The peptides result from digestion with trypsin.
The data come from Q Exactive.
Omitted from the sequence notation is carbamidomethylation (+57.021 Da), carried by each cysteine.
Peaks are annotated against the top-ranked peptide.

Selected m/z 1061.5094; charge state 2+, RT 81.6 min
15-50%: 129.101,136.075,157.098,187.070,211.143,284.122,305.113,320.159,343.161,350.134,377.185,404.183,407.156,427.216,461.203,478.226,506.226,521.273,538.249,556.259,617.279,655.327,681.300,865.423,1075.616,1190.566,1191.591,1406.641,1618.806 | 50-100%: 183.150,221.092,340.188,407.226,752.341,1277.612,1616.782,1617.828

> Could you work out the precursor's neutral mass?
2121.004 Da. Working: subtract the proton mass 1.00728 from the m/z, then multiply by 2.

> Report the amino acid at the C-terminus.
K, lysine.

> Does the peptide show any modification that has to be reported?
No, there is none to report.

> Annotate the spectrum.
407.226 y_3 +PYK
521.273 y_4 +N
681.300 y_5 +C
752.341 y_6 +A
865.423 y_7 +I
1190.566 y_10 +EPV
1277.612 y_11 +S
1406.641 y_12 +E
1616.782 y_14 +PL
221.092 b_2 +YG
320.159 b_3 +V
377.185 b_4 +G
506.226 b_5 +E
129.101 y_1-H2O
478.226 a_5
157.098 int(GV)
183.150 int(PL-CO)
187.070 int(GE)
211.143 int(PL)
284.122 int(GEP)
343.161 int(GVGE)
427.216 int(PLES)
556.259 int(PLESE)
136.075 Imm-Y

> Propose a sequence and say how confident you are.
YGVGEPLESEPVIACNPYK
Certainty: 0.99

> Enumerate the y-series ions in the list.
y3, y4, y5, y6, y7, y10, y11, y12 and y14.

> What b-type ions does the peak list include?
b2, b3, b4 and b5.